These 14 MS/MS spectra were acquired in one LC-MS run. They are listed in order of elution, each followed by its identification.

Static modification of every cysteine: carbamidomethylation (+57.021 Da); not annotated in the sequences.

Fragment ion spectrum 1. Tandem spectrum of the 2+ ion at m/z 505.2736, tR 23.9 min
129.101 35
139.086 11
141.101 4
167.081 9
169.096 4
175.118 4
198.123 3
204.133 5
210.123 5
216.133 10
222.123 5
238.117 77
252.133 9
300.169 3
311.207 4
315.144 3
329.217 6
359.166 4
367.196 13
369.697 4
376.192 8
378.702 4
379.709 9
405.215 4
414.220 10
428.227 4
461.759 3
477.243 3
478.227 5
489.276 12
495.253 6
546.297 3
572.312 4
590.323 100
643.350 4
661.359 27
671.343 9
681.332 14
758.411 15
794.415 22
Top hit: SKLWQYGK
Conf.: 0.99
Order not fixed by the main ion series: G7-K8
Fragment matches: 129.10 -> y1-H2O, 198.12 -> b2-H2O, 204.13 -> y2, 216.13 -> b2, 311.21 -> b3-H2O, 329.22 -> b3, 367.20 -> y3, 461.76 -> y7++, 477.24 -> y4-H2O, 478.23 -> y4-NH3, 495.25 -> y4, 643.35 -> b5, 681.33 -> y5, 794.42 -> y6

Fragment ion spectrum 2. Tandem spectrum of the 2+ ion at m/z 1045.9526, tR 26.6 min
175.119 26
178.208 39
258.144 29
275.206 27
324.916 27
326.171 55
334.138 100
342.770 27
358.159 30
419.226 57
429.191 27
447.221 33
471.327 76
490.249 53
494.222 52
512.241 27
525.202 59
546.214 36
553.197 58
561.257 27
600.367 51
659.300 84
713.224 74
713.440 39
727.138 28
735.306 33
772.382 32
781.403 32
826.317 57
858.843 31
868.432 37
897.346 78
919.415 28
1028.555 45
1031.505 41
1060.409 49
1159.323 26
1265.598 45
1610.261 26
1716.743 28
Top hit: DGGEGHCLAYYSYKDVEK
Conf.: 0.99
Protein match: DNA helicase RecQ (Fjoh_0281, A5FNA4)
Order not fixed by the main ion series: D1-H6, Y13-K14, V16-K18
Fragment matches: 258.14 -> y2-H2O, 490.25 -> y4, 494.22 -> internal-SYKD, 525.20 -> a6, 553.20 -> b6, 713.22 -> b7, 781.40 -> y6, 826.32 -> b8, 858.84 -> b15++, 868.43 -> y7, 897.35 -> b9, 1031.51 -> y8, 1060.41 -> b10, 1265.60 -> y10

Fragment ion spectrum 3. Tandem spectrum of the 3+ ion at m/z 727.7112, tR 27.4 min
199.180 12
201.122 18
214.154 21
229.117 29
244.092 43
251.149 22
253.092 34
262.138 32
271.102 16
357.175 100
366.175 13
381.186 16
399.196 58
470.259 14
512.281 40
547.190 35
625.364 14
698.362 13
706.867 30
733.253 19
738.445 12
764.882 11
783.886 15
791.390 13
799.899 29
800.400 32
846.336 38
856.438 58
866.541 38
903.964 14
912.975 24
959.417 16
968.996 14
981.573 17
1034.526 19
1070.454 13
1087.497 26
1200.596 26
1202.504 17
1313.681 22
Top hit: IDQIIADCRDDKIILHDK
Conf.: 0.99
Protein match: NADH dehydrogenase subunit E (nuoE, A5FKI6)
Order not fixed by the main ion series: A6-D7, C8-D10, D17-K18
Fragment matches: 201.12 -> a2, 229.12 -> b2, 244.09 -> internal-DQ, 251.15 -> internal-LH, 253.09 -> internal-HD, 262.14 -> y2, 357.18 -> b3, 366.18 -> internal-LHD, 381.19 -> y3-H2O, 399.20 -> y3, 470.26 -> b4, 512.28 -> y4, 547.19 -> internal-DCRD, 625.36 -> y5, 706.87 -> y11++, 738.45 -> y6, 791.39 -> y13-NH3++, 799.90 -> y13++, 800.40 -> y13++ isotope, 856.44 -> y14++, 866.54 -> y7, 912.98 -> y15++, 981.57 -> y8, 1034.53 -> y17++

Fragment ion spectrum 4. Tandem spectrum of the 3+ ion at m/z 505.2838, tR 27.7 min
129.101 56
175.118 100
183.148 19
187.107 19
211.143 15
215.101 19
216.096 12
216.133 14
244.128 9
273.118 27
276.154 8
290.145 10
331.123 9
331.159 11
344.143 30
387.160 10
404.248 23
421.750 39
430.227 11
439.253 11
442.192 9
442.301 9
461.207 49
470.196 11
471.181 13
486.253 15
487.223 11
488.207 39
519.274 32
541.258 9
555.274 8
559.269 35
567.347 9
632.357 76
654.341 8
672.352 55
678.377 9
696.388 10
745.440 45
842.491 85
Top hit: SKDVELPLLDKEK
Conf.: 0.99
Protein match: GldG (gldG, A5FGC7)
Order not fixed by the main ion series: S1-K2, E12-K13
Fragment matches: 129.10 -> y1-H2O, 183.15 -> internal-LP-CO, 187.11 -> internal-DV-CO, 211.14 -> internal-LP, 215.10 -> internal-DV, 216.13 -> b2, 244.13 -> internal-KD, 276.15 -> y2, 331.16 -> b3, 344.14 -> internal-DVE, 404.25 -> y3, 421.75 -> y7++, 430.23 -> b4, 439.25 -> internal-VELP, 486.25 -> internal-LDKE, 519.27 -> y4, 541.26 -> b5-H2O, 559.27 -> b5, 567.35 -> internal-PLLDK, 632.36 -> y5, 654.34 -> b6-H2O, 672.35 -> b6, 696.39 -> internal-PLLDKE, 745.44 -> y6, 842.49 -> y7

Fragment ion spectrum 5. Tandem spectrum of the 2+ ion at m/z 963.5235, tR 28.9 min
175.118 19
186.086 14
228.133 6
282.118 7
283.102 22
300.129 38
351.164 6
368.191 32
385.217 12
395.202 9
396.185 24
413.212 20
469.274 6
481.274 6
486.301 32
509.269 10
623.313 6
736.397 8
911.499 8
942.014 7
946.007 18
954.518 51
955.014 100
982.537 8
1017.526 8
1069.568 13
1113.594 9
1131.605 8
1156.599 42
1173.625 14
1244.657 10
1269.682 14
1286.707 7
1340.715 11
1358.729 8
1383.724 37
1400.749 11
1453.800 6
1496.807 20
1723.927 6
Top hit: QGNIINISSASAQRPLTR
Conf.: 0.99
Protein match: Short-chain dehydrogenase/reductase SDR (Fjoh_4190, A5FC70)
Order not fixed by the main ion series: Q1-G2, S8-R14, P15-T17
Fragment matches: 175.12 -> y1, 186.09 -> b2, 228.13 -> internal-NI, 282.12 -> b3-H2O, 283.10 -> b3-NH3, 300.13 -> b3, 385.22 -> a4, 395.20 -> b4-H2O, 396.19 -> b4-NH3, 413.21 -> b4, 469.27 -> y4-NH3, 486.30 -> y4, 509.27 -> b5-NH3, 623.31 -> b6-NH3, 736.40 -> b7-NH3, 911.50 -> y8-NH3, 954.52 -> p-H2O++, 955.01 -> p-NH3++, 982.54 -> y9-NH3, 1069.57 -> y10-NH3, 1173.63 -> y11, 1269.68 -> y12-NH3, 1286.71 -> y12, 1383.72 -> y13-NH3, 1400.75 -> y13, 1496.81 -> y14-NH3, 1723.93 -> y16-NH3

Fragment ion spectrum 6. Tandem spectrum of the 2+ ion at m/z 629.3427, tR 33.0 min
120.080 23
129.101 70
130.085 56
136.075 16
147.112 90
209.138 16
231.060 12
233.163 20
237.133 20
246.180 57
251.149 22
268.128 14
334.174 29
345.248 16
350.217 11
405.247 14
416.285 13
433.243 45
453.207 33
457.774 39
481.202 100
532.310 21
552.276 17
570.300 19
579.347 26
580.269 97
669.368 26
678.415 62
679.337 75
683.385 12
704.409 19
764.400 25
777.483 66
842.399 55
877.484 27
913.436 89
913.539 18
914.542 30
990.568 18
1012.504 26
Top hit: DDLHVVYAVVK
Conf.: 0.99
Protein match: Glyoxalase/bleomycin resistance protein/dioxygenase (Fjoh_3188, A5FF15)
Order not fixed by the main ion series: none
Fragment matches: 129.10 -> y1-H2O, 130.09 -> y1-NH3, 136.08 -> imm Y, 147.11 -> y1, 209.14 -> internal-HV-CO, 231.06 -> b2, 237.13 -> internal-HV, 246.18 -> y2, 251.15 -> internal-LH, 334.17 -> internal-VYA, 345.25 -> y3, 350.22 -> internal-LHV, 416.29 -> y4, 433.24 -> internal-VVYA, 453.21 -> a4, 457.77 -> y8++, 481.20 -> b4, 552.28 -> a5, 579.35 -> y5, 580.27 -> b5, 678.42 -> y6, 679.34 -> b6, 777.48 -> y7, 842.40 -> b7, 913.44 -> b8, 914.54 -> y8, 1012.50 -> b9

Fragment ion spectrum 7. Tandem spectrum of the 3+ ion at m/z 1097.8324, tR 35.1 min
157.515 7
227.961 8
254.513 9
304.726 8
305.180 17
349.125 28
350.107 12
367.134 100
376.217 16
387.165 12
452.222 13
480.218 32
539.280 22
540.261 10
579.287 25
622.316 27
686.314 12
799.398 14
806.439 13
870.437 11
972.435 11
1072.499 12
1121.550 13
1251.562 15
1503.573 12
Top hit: DNHIVYSLHGDGELQEGQNWEAIM(ox)YASAK
Conf.: 0.90
Protein match: Transketolase domain protein (Fjoh_0048, A5FNX7)
Order not fixed by the main ion series: D1-H3, Y6-H9, G10-D11, G12-E21, S27-K29
Fragment matches: 305.18 -> y3, 349.13 -> b3-H2O, 350.11 -> b3-NH3, 367.13 -> b3, 376.22 -> y4, 387.17 -> internal-WEA, 452.22 -> a4, 480.22 -> b4, 539.28 -> y5, 540.26 -> b9++, 579.29 -> b5, 622.32 -> y6-CH4SO, 686.31 -> y6, 799.40 -> y7, 806.44 -> y8-CH4SO, 870.44 -> y8, 1121.55 -> y10-CH4SO, 1251.56 -> b11

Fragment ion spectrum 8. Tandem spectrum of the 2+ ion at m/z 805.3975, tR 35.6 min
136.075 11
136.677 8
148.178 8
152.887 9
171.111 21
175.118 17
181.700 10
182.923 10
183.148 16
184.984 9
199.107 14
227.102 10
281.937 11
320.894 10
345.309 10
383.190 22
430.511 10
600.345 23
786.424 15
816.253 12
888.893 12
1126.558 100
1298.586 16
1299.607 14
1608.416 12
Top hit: TPIGDPENWPQSLR
Conf.: 0.90
Protein match: histidine kinase (Fjoh_4842, A5FAC0)
Order not fixed by the main ion series: T1-P2, I3-D5, P6-N8, P10-L13
Fragment matches: 171.11 -> a2, 175.12 -> y1, 199.11 -> b2, 227.10 -> internal-PE, 383.19 -> internal-PIGD, 600.35 -> y5, 786.42 -> y6, 1126.56 -> y9

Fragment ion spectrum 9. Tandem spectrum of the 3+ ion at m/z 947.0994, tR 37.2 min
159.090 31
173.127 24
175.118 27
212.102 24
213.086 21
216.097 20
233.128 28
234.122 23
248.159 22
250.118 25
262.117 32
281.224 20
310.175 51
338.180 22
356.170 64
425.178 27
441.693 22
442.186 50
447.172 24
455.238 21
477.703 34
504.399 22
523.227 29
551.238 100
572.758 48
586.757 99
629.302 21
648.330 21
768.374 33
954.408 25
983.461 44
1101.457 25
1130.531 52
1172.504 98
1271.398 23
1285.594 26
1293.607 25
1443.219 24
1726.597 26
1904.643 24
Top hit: AFHVSSHYDGAIFNYFNTDETIYK
Conf.: 0.90
Protein match: Bifunctional purine biosynthesis protein PurH (purH, A5FJX9)
Order not fixed by the main ion series: A1-H3, H7-G10, F13-N14, N17-T18, D19-I22, Y23-K24
Fragment matches: 216.10 -> internal-NT, 234.12 -> internal-FN-CO, 262.12 -> internal-FN, 310.18 -> y2, 356.17 -> b3, 425.18 -> internal-FNY, 447.17 -> internal-TDET, 455.24 -> b4, 551.24 -> b10++, 586.76 -> b11++, 629.30 -> b6, 768.37 -> y6, 983.46 -> y8, 1130.53 -> y9, 1172.50 -> b11, 1285.59 -> b12, 1293.61 -> y10

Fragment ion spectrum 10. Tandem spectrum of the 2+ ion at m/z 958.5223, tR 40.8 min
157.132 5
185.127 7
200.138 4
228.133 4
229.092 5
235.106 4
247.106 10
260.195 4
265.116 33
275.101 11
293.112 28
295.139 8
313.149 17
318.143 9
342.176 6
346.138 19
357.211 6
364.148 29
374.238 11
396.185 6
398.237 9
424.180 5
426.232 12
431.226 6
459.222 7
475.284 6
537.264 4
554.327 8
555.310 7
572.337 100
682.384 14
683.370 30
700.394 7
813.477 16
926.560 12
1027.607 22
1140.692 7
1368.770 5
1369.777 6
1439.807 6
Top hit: EYALANNLTLLQPTNLK
Conf.: 0.99
Protein match: Methionyl-tRNA formyltransferase (fmt, A5FNN7)
Order not fixed by the main ion series: E1-Y2, L16-K17
Fragment matches: 157.13 -> internal-AL-CO, 185.13 -> internal-AL, 200.14 -> internal-NL-CO, 228.13 -> internal-NL, 229.09 -> internal-NN, 235.11 -> internal-YA, 260.20 -> y2, 265.12 -> a2, 275.10 -> b2-H2O, 293.11 -> b2, 295.14 -> internal-PTN-H2O, 313.15 -> internal-PTN, 342.18 -> internal-NNL, 346.14 -> b3-H2O, 357.21 -> y3-NH3, 364.15 -> b3, 374.24 -> y3, 426.23 -> internal-PTNL, 459.22 -> b4-H2O, 475.28 -> y4, 554.33 -> y5-H2O, 555.31 -> y5-NH3, 572.34 -> y5, 682.38 -> y6-H2O, 683.37 -> y6-NH3, 700.39 -> y6, 813.48 -> y7, 926.56 -> y8, 1027.61 -> y9, 1140.69 -> y10, 1368.77 -> y12, 1369.78 -> y12 isotope, 1439.81 -> y13

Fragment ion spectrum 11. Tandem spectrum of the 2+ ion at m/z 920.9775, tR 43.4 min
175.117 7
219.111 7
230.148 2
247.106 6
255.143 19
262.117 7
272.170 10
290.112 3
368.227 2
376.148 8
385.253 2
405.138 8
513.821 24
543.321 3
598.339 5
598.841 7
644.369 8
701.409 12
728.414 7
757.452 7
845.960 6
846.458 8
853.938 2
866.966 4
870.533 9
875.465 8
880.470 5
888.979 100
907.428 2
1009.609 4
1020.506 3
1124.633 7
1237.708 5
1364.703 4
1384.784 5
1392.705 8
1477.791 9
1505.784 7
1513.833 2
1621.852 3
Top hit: M(ox)YEFLDRLITSALPR
Conf.: 0.99
Protein match: Large ribosomal subunit protein uL5 (rplE, A5FMY8)
Order not fixed by the main ion series: M1-E3, F4-D6, S11-A12
Fragment matches: 175.12 -> y1, 247.11 -> b2-CH4SO, 255.14 -> y2-NH3, 272.17 -> y2, 368.23 -> y3-NH3, 376.15 -> b3-CH4SO, 385.25 -> y3, 513.82 -> y9++, 543.32 -> y5, 644.37 -> y6, 701.41 -> y12++, 757.45 -> y7, 870.53 -> y8, 888.98 -> p-CH4SO++, 907.43 -> b7-CH4SO, 1009.61 -> y9-NH3, 1020.51 -> b8-CH4SO, 1124.63 -> y10-NH3, 1237.71 -> y11-NH3, 1384.78 -> y12-NH3, 1392.71 -> b12-CH4SO, 1505.78 -> b13-CH4SO, 1513.83 -> y13-NH3

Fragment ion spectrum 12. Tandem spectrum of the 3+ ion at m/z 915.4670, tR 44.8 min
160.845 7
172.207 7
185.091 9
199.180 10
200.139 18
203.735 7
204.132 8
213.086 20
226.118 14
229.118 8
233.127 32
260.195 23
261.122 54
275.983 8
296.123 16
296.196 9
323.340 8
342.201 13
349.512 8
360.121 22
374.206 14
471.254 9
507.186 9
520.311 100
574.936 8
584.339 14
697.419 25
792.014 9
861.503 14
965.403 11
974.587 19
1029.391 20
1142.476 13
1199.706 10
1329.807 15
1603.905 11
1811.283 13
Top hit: YPDM(ox)FSGSQICIINKIDLLPYLK
Conf.: 0.90
Protein match: Hydrogenase accessory protein HypB (Fjoh_3904, A5FD02)
Order not fixed by the main ion series: Y1-P2, D3-Q9, C11-I12, I13-K15, D17-L19, P20-Y21, L22-K23
Fragment matches: 185.09 -> internal-PD-CO, 213.09 -> internal-PD, 229.12 -> internal-ID, 233.13 -> a2, 260.20 -> y2, 261.12 -> b2, 342.20 -> internal-IDL, 360.12 -> internal-PDM(ox), 374.21 -> internal-LPY, 471.25 -> internal-NKID, 507.19 -> internal-PDM(ox)F, 520.31 -> y4, 861.50 -> y7, 974.59 -> y8, 1029.39 -> b9, 1142.48 -> b10, 1199.71 -> y10-NH3, 1329.81 -> y11

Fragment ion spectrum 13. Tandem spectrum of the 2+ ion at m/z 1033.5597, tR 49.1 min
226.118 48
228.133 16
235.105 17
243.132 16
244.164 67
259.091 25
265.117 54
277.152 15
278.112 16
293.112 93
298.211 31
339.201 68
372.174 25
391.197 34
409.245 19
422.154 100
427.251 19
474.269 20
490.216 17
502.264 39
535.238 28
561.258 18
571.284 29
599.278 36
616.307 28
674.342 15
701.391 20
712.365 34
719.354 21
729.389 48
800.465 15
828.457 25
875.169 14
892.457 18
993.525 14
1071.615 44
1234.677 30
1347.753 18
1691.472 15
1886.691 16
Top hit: YEELLALYPQLYNLVPK
Conf.: 0.90
Protein match: Cyclic nucleotide-binding protein (Fjoh_3997, A5FCR0)
Order not fixed by the main ion series: Y1-E2, L5-A6, P9-V15, P16-K17
Fragment matches: 244.16 -> y2, 265.12 -> a2, 293.11 -> b2, 298.21 -> internal-LLA, 339.20 -> internal-PQL, 372.17 -> internal-EEL, 391.20 -> internal-LYN, 422.15 -> b3, 427.25 -> internal-ELLA, 502.26 -> internal-LYPQ, 535.24 -> b4, 616.31 -> internal-PQLYN, 701.39 -> y12-NH3++, 719.35 -> b6, 729.39 -> internal-PQLYNL, 1071.62 -> y9, 1234.68 -> y10, 1347.75 -> y11

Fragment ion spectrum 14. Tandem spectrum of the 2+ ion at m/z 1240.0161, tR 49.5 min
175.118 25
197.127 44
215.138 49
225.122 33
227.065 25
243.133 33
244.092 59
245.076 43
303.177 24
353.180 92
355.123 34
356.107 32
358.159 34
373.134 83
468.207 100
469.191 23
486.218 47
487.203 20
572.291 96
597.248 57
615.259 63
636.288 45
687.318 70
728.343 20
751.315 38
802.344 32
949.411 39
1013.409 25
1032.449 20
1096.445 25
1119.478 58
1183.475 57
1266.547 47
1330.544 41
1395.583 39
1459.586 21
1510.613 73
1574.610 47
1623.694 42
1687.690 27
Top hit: EIQDEIIDEFSM(ox)FDDWM(ox)QR
Conf.: 0.99
Protein match: Fe-S metabolism associated SufE (Fjoh_1176, A5FKR7)
Order not fixed by the main ion series: E1-I2, Q3-D4, I7-M12, F13-D14, W16-M17
Fragment matches: 175.12 -> y1, 215.14 -> a2, 225.12 -> b2-H2O, 243.13 -> b2, 303.18 -> y2, 353.18 -> b3-H2O, 355.12 -> internal-QDE-H2O, 358.16 -> internal-DEI, 373.13 -> internal-QDE, 468.21 -> b4-H2O, 469.19 -> b4-NH3, 486.22 -> b4, 572.29 -> y4-CH4SO, 597.25 -> b5-H2O, 615.26 -> b5, 636.29 -> y4, 687.32 -> y5-CH4SO, 728.34 -> b6, 751.32 -> y5, 802.34 -> y6-CH4SO, 949.41 -> y7-CH4SO, 1013.41 -> y7, 1096.45 -> y8-CH4SO, 1183.48 -> y9-CH4SO, 1330.54 -> y10-CH4SO, 1459.59 -> y11-CH4SO, 1574.61 -> y12-CH4SO, 1687.69 -> y13-CH4SO

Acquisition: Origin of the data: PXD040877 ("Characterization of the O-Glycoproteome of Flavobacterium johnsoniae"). Biological source: Flavobacterium johnsoniae UW101. Recorded for this sample: strain: UW101; material: soluble fraction; extract: SDS-PAGE gel bands, trypsin digest. Peptides were generated by digestion with trypsin. Acquisition was done on Orbitrap Fusion Lumos.